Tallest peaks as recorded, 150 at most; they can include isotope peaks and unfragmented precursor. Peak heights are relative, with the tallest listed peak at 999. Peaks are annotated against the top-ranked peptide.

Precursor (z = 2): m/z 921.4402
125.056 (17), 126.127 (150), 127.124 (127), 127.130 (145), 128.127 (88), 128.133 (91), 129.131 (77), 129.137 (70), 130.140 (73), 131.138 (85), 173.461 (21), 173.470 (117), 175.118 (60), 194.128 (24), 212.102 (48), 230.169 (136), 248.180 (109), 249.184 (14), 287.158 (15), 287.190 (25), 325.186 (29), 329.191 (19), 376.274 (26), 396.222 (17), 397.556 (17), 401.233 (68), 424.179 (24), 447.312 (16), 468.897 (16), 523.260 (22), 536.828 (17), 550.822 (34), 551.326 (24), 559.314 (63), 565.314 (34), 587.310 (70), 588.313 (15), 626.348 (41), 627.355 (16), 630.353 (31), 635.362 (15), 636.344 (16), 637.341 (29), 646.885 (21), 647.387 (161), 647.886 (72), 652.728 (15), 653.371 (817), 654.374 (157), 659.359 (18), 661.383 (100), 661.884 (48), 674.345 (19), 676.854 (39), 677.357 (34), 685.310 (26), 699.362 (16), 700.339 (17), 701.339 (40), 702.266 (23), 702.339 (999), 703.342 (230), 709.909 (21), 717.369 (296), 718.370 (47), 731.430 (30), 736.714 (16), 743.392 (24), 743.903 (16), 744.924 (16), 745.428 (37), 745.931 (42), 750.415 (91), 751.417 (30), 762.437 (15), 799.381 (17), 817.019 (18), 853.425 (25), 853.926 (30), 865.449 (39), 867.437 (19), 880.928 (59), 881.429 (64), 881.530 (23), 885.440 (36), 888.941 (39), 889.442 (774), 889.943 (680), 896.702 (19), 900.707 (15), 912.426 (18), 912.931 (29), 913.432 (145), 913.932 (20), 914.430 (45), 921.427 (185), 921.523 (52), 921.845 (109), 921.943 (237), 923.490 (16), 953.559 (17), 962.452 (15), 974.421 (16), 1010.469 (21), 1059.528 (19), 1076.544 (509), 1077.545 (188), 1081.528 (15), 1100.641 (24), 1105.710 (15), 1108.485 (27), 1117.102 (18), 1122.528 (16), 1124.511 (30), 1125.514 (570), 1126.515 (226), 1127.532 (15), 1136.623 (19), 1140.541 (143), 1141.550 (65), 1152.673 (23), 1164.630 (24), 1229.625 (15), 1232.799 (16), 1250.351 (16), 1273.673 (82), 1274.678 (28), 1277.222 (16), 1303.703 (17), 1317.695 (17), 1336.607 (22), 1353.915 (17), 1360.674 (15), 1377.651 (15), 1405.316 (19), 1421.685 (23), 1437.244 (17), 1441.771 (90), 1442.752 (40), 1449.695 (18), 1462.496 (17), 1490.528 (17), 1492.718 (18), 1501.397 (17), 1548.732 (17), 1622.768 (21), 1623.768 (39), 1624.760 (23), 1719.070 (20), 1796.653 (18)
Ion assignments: 175.118 y(1), 717.369 y(6), 1140.541 y(10), 287.190 b(1), 401.233 b(2), 587.310 b(3), 702.339 b(4), 913.432 b(6), 1125.514 b(8), 1336.607 b(10), 1449.695 b(11), 329.191 y(3)-CH4SO, 653.371 y(6)-CH4SO, 700.339 y(6)-NH3, 865.449 y(8)-CH4SO, 1076.544 y(10)-CH4SO, 1122.528 y(10)-H2O, 1377.651 y(12)-CH4SO, 685.310 b(4)-NH3, 1108.485 b(8)-NH3, 559.314 a(3), 674.345 a(4), 885.440 a(6), 889.442 precursor-CH4SO(2+), 912.426 precursor-H2O(2+), 912.931 precursor-NH3(2+), 325.186 PNI internal, 396.222 PNIA internal, 424.179 DPNP internal, 230.169 tag ion, 126.127 reporter ion, 127.124 reporter ion, 127.130 reporter ion, 128.127 reporter ion, 128.133 reporter ion, 129.131 reporter ion, 129.137 reporter ion, 130.140 reporter ion, 131.138 reporter ion, 588.313 b(3) iso1, 654.374 y(6)-CH4SO iso1, 703.342 b(4) iso1, 718.370 y(6) iso1, 889.943 precursor-CH4SO(2+) iso1, 914.430 b(6) iso1, 1077.545 y(10)-CH4SO iso1, 1126.515 b(8) iso1, 1141.550 y(10) iso1
Putative IDs:
* (+229.16)-GNWDPNPDPNIAM(+15.99)R [0.99]
Mods: a TMT 6/10/11-plex tag on the N-terminus and oxidation on M13
Monoisotopic mass: 1840.8729 Da
Error: -3.8 ppm
Explained intensity: 69%
Cleavages seen: 9 of 13
Precursor neutral mass: 1840.866 Da

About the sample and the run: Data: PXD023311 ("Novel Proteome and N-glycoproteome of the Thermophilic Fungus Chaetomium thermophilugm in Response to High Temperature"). Species of origin: Thermochaetoides thermophila. The sample: strain: CGMCC 3.17990; material: mycelium; medium: CCM medium; time: 3 days growth; temperature: 30, 50 and 55 °C mixed in one TMT set; fraction: 11. Protease used: trypsin. Recorded with HCD fragmentation (instrument: Q Exactive Plus).